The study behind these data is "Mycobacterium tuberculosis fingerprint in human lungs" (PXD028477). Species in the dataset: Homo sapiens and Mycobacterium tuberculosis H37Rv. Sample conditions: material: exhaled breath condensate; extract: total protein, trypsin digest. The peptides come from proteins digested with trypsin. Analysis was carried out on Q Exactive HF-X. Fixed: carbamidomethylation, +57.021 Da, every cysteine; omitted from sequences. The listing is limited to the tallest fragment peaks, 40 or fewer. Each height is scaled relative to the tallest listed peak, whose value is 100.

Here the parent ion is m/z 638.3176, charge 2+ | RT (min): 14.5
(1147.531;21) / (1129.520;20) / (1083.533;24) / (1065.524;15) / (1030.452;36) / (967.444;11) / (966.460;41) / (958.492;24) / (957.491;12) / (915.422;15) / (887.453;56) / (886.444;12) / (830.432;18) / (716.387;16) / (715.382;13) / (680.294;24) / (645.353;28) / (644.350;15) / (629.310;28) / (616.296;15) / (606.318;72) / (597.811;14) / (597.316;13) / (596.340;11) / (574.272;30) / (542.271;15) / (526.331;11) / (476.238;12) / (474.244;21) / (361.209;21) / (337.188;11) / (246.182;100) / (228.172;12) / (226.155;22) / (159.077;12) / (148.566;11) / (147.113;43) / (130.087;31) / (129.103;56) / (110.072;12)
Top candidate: KPEQLGM[Oxidation]N[Deamidated]DVK (99%)
Formula: C53H90N14O20S
Theoretical neutral mass: 1274.6177 Da
Precursor error: +2.3 ppm
Share of listed intensity explained: 69%
Bond coverage: 7 of 10
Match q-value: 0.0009
From protein: Chaperone MoxR1 (moxR1, Q79FN7)
Protein positions: 267-277
Residues whose order the peaks leave open: E3-L5, G6-M7
Ions assigned:
(1147.531;21) [y10] / (1129.520;20) [b10] / (1083.533;24) [y10-CH4SO] / (1065.524;15) [b10-CH4SO] / (1030.452;36) [b9] / (967.444;11) [unknown] / (966.460;41) [b9-CH4SO] / (958.492;24) [unknown] / (957.491;12) [unknown] / (915.422;15) [b8] / (887.453;56) [unknown] / (886.444;12) [unknown] / (830.432;18) [unknown] / (716.387;16) [unknown] / (715.382;13) [unknown] / (680.294;24) [y6] / (645.353;28) [unknown] / (644.350;15) [unknown] / (629.310;28) [precursor-H2O++] / (616.296;15) [y6-CH4SO] / (606.318;72) [precursor-CH4SO++] / (597.811;14) [unknown] / (597.316;13) [unknown] / (596.340;11) [b5] / (574.272;30) [y10++] / (542.271;15) [y10-CH4SO++] / (526.331;11) [unknown] / (476.238;12) [y4] / (474.244;21) [unknown] / (361.209;21) [y3] / (337.188;11) [b3-H2O] / (246.182;100) [y2] / (228.172;12) [y2-H2O] / (226.155;22) [b2] / (159.077;12) [unknown] / (148.566;11) [unknown] / (147.113;43) [y1] / (130.087;31) [y1-NH3] / (129.103;56) [y1-H2O] / (110.072;12) [unknown]